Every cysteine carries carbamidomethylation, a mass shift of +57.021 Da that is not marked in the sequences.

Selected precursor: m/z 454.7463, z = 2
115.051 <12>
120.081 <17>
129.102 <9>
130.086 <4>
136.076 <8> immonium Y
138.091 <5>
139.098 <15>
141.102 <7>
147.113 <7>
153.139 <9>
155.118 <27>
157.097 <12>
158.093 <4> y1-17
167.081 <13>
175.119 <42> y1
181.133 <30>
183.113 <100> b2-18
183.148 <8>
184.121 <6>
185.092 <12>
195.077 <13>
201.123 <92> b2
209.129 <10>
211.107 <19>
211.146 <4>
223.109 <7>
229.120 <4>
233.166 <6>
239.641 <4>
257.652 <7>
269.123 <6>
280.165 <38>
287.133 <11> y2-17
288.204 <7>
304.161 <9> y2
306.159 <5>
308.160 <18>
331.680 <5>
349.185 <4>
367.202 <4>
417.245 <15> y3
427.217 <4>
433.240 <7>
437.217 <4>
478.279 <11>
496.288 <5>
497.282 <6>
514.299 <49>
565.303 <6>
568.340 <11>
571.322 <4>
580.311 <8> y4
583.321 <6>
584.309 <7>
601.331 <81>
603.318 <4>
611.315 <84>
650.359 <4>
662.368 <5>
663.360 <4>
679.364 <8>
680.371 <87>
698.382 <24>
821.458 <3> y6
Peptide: SLQYLER
Estimated confidence: tentative
Other candidates: SLQYIER (tentative)
These differ only by I and L, which have the same mass.
Measured neutral mass: 907.478 Da

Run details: Taxonomy: Rattus norvegicus. Enzymatic digestion was performed using trypsin. The instrument used was Q Exactive HF-X. These are deconvoluted peaks, so an ion of higher charge, the precursor included, can appear at its 1+ m/z.